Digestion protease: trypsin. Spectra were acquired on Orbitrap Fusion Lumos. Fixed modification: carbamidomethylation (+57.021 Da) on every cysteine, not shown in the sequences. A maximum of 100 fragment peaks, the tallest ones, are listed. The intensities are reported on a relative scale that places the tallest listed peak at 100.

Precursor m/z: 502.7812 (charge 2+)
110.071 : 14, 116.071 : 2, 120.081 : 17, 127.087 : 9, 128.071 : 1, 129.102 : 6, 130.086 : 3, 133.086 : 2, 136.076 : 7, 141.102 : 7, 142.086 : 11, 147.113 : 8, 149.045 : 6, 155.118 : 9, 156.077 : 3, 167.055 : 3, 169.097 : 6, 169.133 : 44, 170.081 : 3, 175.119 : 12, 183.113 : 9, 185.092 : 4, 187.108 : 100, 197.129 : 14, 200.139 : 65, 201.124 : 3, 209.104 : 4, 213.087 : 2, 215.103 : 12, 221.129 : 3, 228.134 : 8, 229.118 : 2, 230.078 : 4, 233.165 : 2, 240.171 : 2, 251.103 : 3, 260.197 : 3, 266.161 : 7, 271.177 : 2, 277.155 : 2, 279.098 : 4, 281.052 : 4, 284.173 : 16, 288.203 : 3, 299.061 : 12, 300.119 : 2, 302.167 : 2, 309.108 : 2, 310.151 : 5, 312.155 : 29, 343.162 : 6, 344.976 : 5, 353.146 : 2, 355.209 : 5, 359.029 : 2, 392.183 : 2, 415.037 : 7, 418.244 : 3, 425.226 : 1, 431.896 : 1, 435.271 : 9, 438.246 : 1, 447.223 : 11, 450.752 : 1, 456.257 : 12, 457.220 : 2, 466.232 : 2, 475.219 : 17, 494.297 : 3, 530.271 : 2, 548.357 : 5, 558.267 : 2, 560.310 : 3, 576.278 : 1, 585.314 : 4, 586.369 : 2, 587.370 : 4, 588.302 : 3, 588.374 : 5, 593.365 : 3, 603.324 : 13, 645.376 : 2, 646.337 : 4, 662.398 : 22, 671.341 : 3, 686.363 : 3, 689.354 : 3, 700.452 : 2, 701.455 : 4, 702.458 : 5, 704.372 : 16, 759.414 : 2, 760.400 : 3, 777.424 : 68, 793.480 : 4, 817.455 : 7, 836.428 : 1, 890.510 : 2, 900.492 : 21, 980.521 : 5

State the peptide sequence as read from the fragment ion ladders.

The 2+ precursor ion, m/z 502.7812, has neutral mass 1003.548 Da.

y ladder from the C-terminus, baseline water + proton = 19.018:
y1 175.119: +156.101 = R
y2 288.203: +113.084 = L/I
y3 435.271: +147.068 = F
y4 548.357: +113.086 = L/I
y5 662.398: +114.041 = N
y6 777.424: +115.026 = D
y7 890.510: +113.086 = L/I
Remainder from the last y ion to MH+: 114.05 = N

Start at 1.007 (a proton) and follow the b series from the N-terminus:
b2 228.134: +227.127 = a gap (could be A + R, or L/I + N, or Q + V, in either order)
b3 343.162: +115.028 = D

Peptide matched to the spectrum: NIDNIFLR, computed mass 1003.545 Da. These steps cannot tell L from I.

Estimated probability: 0.99
Peak labels:
y6: 777.424
a2: 200.139
y5: 662.398
F immonium: 120.081
y1: 175.119
y3: 435.271
b2: 228.134
b3: 343.162
y4: 548.357
y6-NH3: 760.400
y2: 288.203
y3-NH3: 418.244
y7: 890.510
y2-NH3: 271.177
y6-H2O: 759.414
y5-NH3: 645.376
Probable co-eluting peptide: DVPVDYLTFTAHK (3+, m/z 502.59): y1 147.113, b2 215.103, y2 284.173, b3 312.155, y3 355.209, y4 456.257, y5 603.324, y6 704.372, y7 817.455, y8 980.521